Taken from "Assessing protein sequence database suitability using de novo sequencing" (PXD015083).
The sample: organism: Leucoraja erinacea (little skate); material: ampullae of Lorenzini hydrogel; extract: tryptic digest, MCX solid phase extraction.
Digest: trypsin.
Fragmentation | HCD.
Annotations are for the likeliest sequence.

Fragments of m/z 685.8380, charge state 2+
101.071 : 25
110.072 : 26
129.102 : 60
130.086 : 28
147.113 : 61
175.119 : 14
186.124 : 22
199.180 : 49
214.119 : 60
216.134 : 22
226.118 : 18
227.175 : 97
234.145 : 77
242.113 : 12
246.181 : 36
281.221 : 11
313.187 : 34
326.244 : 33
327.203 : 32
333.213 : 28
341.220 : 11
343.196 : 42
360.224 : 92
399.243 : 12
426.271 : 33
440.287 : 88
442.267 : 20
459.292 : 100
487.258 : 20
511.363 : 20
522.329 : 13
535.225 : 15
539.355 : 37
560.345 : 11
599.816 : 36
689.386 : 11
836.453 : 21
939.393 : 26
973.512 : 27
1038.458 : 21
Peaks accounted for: 147.113 -> y1, 234.145 -> y2, 333.213 -> y3, 560.345 -> y6, 689.386 -> y7, 836.453 -> y8, 973.512 -> y9, 487.258 -> y9^2+, 599.816 -> y11^2+, 535.225 -> b4, 939.393 -> b8, 1038.458 -> b9, 129.102 -> y1-H2O, 130.086 -> y1-NH3, 216.134 -> y2-H2O, 242.113 -> a2, 327.203 -> int AGVV, 343.196 -> int GVVS, 101.071 -> immonium Q, 110.072 -> immonium H
Peptide: (+57.02)-DPQHFEAGVVSK
Confidence: very likely
Close rivals: none close
Modifications: carbamidomethylation on the N-terminus
Formula: C60H91N17O20
Monoisotopic mass: 1369.6626 Da
Precursor mass error: -0.9 ppm
Intensity explained: 43%
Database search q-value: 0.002
Source protein: Transcobalamin 1 (TCN1, A0A0B4UD87)
Measured neutral mass: 1369.661 Da
Order not shown by the fragments: P2-Q3, A7-G8